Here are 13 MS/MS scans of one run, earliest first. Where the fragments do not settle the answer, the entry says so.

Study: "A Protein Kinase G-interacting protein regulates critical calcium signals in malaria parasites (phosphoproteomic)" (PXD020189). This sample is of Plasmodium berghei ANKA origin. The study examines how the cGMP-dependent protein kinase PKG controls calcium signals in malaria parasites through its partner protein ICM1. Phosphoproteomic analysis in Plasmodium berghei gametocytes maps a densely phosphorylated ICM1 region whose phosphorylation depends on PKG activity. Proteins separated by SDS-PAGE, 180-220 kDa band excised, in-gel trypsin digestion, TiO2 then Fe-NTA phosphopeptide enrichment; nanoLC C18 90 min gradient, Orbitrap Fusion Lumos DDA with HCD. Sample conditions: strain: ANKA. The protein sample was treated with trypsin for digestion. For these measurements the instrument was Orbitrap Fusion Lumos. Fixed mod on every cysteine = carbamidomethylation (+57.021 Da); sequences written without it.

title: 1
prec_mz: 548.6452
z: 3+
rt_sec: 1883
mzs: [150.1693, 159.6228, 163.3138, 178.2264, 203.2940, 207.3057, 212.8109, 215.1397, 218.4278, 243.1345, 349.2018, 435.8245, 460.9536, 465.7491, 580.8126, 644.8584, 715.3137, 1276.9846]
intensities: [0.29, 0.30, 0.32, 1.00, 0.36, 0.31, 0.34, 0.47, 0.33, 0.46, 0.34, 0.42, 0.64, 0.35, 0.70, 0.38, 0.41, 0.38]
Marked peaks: y10++ 580.8126, y11++ 644.8584, b2 243.1345, a2 215.1397
Sequence: LELKPTSKDEDKLK
Conf.: 0.60

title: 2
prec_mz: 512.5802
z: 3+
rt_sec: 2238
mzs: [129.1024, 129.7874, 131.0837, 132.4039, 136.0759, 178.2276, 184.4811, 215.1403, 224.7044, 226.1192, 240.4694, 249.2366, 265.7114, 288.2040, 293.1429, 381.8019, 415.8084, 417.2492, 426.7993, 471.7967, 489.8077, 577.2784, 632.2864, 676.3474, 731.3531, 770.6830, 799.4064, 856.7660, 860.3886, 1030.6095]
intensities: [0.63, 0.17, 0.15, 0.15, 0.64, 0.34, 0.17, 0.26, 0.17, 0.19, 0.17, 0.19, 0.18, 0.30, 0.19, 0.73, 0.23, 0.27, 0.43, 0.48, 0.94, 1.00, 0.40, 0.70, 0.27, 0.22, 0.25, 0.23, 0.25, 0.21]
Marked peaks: y2 288.2040, y3 417.2492, y4 577.2784, y5 676.3474, b7 731.3531, b8 860.3886, immonium Y 136.0759
Sequence: GGNKPNYEVCELR
Conf.: 0.90

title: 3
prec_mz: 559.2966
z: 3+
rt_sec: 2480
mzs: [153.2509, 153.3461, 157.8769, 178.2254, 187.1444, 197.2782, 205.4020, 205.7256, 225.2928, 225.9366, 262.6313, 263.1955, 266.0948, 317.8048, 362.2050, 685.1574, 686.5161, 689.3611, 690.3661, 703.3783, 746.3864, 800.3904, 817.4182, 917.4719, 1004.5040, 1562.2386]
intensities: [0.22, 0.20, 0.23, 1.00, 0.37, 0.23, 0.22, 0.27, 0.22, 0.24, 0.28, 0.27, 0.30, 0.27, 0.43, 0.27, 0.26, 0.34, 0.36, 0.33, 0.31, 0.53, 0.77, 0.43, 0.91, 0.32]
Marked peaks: y3 362.2050, y6 703.3783, y7 817.4182, b6 746.3864, y7-NH3 800.3904
Sequence: LKDFNQINNNLNTK
Conf.: 0.90

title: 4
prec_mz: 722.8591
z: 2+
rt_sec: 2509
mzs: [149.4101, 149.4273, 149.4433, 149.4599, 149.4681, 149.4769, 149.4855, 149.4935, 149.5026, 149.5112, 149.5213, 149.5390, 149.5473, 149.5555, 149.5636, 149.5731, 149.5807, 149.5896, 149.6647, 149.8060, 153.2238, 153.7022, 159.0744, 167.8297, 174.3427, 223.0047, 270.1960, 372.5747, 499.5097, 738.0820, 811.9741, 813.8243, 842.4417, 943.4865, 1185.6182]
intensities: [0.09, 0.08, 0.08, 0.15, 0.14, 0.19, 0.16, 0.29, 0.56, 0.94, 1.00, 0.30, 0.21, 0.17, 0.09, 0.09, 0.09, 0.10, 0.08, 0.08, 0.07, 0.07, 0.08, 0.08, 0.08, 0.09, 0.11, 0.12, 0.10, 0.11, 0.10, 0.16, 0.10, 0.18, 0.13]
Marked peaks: y8 842.4417, y9 943.4865, y11 1185.6182
Sequence: VCELTGDVHLSSK
Conf.: 0.90

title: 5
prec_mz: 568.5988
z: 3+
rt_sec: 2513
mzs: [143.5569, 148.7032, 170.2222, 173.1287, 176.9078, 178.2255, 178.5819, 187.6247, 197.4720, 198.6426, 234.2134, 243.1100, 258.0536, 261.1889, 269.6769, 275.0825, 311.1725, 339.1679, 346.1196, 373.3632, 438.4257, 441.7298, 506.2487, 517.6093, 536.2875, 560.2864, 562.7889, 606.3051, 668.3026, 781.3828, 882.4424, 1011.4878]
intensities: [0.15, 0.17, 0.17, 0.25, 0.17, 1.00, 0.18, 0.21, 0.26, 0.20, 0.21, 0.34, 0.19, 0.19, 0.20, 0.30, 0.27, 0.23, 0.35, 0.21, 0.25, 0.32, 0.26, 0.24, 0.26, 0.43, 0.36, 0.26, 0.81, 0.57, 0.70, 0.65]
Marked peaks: y9 882.4424, y9++ 441.7298, y10 1011.4878, y10++ 506.2487, y11++ 562.7889, y12++ 606.3051, b2 275.0825, b3 346.1196, b2-NH3 258.0536
Sequence: NCAFSIEGSVHNSGPK
Conf.: 0.90

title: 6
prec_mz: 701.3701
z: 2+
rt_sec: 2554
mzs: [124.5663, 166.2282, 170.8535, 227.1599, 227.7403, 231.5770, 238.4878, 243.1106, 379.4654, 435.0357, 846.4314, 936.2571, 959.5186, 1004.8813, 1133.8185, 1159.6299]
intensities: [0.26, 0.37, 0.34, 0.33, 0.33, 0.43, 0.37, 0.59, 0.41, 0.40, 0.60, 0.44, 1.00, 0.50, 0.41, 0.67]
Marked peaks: y7 846.4314, y8 959.5186, y10 1159.6299, b2 243.1106
Sequence: NQSIIQTNNLEK
Conf.: 0.90

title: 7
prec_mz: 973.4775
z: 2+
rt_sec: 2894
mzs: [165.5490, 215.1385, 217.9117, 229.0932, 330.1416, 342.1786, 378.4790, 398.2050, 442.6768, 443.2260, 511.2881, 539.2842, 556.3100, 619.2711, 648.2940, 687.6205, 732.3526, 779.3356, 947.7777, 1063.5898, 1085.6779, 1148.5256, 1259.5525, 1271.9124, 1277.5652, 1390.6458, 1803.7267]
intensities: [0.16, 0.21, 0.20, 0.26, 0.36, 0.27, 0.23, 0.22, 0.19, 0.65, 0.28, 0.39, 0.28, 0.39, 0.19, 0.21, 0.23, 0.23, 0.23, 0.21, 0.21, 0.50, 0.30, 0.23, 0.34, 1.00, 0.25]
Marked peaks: y5 619.2711, y6 732.3526, y10 1148.5256, y11 1277.5652, y12 1390.6458, b2 215.1385, b4 443.2260, b5 556.3100, y11-H2O 1259.5525, b5-NH3 539.2842, internal-NN 229.0932, internal-TNN 330.1416, internal-NNI 342.1786
Sequence: ITNNILETNNSIEDNNK
Conf.: 0.90

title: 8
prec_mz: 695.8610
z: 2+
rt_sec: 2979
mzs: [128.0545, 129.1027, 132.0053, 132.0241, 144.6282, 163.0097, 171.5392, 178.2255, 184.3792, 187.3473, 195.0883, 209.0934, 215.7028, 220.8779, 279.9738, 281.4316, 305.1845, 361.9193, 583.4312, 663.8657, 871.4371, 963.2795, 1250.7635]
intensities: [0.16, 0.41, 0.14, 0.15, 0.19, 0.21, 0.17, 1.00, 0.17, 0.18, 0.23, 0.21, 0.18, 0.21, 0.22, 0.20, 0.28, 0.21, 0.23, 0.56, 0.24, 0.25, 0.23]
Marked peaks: y3 305.1845, b2 195.0883, y1-H2O 129.1027, prec-CH4SO++ 663.8657
Sequence: HGFM(+15.99)LVGNTLTGK
Conf.: 0.60

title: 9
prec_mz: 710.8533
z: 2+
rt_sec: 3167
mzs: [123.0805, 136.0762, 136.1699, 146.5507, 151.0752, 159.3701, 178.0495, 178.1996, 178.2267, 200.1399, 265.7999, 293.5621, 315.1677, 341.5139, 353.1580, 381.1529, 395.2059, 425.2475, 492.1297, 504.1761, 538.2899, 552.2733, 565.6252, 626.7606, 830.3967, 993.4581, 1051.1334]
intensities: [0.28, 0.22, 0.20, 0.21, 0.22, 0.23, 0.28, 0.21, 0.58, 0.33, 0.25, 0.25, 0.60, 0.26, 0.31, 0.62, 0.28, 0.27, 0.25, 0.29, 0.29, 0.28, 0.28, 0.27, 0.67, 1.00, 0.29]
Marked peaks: y4 538.2899, y6 830.3967, y7 993.4581, b3 315.1677, immonium Y 136.0762
Sequence: ISNIYYEYEVK
Conf.: 0.90

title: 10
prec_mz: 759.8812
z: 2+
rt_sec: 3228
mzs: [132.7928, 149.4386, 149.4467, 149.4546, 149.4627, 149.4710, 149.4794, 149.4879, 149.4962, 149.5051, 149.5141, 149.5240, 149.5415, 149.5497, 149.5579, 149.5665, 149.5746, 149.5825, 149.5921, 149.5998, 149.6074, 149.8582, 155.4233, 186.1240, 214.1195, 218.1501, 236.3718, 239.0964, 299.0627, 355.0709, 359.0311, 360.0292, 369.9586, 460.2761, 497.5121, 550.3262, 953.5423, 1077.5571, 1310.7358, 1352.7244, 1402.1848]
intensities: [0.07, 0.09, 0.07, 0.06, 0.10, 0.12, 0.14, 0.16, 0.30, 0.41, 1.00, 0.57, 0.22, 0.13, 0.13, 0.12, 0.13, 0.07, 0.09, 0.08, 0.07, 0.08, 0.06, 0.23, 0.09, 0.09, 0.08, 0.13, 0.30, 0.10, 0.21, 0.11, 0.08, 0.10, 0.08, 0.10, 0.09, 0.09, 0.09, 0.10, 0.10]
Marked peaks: y2 218.1501, y4 460.2761, y9 1077.5571, b2 214.1195, a2 186.1240
Sequence: NVNNNNEFIELAK
Conf.: 0.90

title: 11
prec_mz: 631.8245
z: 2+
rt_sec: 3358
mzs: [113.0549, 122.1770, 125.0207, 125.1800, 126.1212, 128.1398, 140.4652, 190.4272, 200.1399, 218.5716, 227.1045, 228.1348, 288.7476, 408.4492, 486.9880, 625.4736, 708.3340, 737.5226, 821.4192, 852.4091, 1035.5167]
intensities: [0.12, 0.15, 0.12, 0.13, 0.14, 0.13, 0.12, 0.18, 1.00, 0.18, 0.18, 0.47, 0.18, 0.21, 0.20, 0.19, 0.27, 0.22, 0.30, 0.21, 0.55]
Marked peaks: y7 708.3340, y8 821.4192, y10 1035.5167, b2 228.1348, a2 200.1399
Sequence: NIDVINAMTGSK
Conf.: 0.90

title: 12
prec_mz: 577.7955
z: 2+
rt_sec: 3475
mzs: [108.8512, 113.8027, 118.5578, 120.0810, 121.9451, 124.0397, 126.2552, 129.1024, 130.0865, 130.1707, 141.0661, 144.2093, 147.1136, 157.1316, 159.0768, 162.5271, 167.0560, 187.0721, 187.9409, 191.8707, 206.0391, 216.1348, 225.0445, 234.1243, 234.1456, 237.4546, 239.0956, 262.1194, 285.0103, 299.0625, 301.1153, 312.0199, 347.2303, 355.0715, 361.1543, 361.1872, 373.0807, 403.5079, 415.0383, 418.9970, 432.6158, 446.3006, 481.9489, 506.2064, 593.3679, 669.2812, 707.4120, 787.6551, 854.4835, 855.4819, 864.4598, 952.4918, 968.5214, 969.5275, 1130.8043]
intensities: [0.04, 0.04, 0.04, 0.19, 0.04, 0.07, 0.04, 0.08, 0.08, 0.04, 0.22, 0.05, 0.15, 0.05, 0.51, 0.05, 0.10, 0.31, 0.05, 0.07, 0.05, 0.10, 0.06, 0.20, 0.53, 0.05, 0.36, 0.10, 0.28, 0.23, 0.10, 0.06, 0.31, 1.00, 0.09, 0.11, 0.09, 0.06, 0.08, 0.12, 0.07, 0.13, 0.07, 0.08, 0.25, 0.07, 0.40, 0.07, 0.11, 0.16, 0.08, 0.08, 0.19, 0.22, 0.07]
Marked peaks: y1 147.1136, y2 234.1456, y3 347.2303, y4 446.3006, y5 593.3679, y6 707.4120, y7 854.4835, y8 968.5214, b2 187.0721, b3 301.1153, y1-H2O 129.1024, y1-NH3 130.0865, y2-H2O 216.1348, a2 159.0768, internal-NF-CO 234.1243, internal-NF 262.1194, internal-NFV 361.1872, immonium F 120.0810, y8 isotope 969.5275
Sequence: GENFNFVLSK
Conf.: 0.99

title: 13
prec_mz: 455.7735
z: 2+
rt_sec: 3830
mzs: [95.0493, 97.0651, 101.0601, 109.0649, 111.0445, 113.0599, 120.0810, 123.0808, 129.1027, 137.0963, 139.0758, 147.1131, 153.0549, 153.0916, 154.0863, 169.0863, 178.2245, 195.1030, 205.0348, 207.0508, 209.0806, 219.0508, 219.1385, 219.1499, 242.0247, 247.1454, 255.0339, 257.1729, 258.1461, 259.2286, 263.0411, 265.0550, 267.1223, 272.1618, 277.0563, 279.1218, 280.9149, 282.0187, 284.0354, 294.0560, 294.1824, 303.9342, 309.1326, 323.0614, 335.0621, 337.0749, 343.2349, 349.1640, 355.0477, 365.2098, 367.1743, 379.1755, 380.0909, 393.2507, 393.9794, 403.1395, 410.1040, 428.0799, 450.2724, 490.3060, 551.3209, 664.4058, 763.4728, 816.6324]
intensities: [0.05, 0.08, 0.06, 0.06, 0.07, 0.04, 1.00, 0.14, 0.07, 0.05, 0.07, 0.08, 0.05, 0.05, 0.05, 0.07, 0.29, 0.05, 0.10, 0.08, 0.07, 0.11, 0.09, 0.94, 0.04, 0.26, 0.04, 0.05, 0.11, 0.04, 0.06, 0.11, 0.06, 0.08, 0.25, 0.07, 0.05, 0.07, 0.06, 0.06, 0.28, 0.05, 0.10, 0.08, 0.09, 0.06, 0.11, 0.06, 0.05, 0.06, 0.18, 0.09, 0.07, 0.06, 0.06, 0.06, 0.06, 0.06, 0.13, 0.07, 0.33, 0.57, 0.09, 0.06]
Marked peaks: y1 147.1131, y2 294.1824, y3 393.2507, y4 450.2724, y5 551.3209, y6 664.4058, y7 763.4728, b2 247.1454, y1-H2O 129.1027, a2 219.1499, internal-TGV 258.1461, internal-LTG 272.1618, immonium F 120.0810
Sequence: FVLTGVFK
Conf.: 0.99